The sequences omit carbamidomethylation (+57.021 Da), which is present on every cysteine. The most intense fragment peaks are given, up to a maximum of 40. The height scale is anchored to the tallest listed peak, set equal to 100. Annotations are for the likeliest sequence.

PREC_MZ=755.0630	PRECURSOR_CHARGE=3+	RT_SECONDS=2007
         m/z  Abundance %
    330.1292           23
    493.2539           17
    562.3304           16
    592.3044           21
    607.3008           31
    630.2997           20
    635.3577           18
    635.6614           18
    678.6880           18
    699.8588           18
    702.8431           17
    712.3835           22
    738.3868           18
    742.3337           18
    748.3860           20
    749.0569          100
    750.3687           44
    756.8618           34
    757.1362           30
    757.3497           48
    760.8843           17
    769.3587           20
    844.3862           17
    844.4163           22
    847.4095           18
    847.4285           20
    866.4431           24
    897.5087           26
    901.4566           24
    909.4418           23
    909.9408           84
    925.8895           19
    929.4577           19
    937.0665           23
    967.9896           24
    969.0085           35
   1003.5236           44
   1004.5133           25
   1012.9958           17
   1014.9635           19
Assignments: y8+ (897.51) | y11++ +FPK (635.36) | y16++ (967.99) | y17++ +A (1003.52) | b15-H2O++ (901.46) | prec-H2O+++ (749.06)
Candidate: EKAYEIEMFPKPNELPVTK
Confidence: 0.60
Runners-up: none

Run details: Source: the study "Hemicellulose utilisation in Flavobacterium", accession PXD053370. Species: Flavobacterium sp. F52. The sample: strain: DSM2064 (UW101); material: whole cells; medium: minimal A medium with xyloglucan. The digestion used trypsin. The mass spectrometer used for acquisition was Orbitrap Fusion.